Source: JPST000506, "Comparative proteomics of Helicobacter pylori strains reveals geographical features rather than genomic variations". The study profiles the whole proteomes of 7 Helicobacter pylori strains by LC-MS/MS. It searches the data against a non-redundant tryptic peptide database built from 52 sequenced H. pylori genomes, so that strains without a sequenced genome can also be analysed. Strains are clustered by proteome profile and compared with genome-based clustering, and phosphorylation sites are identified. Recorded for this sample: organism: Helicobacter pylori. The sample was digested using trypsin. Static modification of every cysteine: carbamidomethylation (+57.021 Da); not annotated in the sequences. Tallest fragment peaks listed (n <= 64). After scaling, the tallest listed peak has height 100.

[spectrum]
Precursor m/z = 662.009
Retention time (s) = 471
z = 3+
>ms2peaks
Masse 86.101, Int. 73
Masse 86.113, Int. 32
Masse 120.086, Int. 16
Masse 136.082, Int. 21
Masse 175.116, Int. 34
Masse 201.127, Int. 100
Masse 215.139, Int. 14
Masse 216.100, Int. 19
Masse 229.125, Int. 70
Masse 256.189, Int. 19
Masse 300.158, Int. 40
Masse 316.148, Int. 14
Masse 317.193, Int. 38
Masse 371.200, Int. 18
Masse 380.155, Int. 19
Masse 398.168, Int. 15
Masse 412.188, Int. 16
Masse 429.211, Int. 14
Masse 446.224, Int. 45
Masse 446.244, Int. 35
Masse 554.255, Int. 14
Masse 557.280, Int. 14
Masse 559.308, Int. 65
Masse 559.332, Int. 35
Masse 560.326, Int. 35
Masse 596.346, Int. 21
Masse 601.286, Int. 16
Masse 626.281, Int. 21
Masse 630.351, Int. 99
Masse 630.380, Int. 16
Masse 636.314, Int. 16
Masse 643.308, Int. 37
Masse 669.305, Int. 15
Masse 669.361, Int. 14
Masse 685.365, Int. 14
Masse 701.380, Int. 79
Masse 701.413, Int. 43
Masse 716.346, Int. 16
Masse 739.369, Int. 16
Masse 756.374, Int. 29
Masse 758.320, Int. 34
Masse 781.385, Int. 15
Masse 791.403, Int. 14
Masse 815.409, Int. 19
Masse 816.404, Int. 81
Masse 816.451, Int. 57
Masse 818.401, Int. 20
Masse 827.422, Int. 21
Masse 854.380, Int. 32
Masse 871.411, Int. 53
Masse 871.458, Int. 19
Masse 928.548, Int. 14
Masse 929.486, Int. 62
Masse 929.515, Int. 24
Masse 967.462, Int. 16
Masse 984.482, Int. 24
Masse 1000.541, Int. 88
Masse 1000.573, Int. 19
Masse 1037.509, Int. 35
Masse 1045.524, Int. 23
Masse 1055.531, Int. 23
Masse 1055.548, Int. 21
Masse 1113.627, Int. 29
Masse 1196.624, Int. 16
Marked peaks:
175.116  y1
317.193  y3
446.244  y4
630.351  y6
929.515  y9
1000.541  y10
1113.627  y11
300.158  b3
758.320  b7
871.411  b8
984.482  b9
1055.531  b10
229.125  y2-NH3
429.211  y4-NH3
626.281  b6-H2O
854.380  b8-NH3
967.462  b9-NH3
1037.509  b10-H2O
201.127  a2
Peptide call: DIADQTNLLALN[Deamidated]AAIEAAR
How sure: confident
Intensity explained: 40%
Bond coverage: 9 of 18
Neutral mass: 1983.005 Da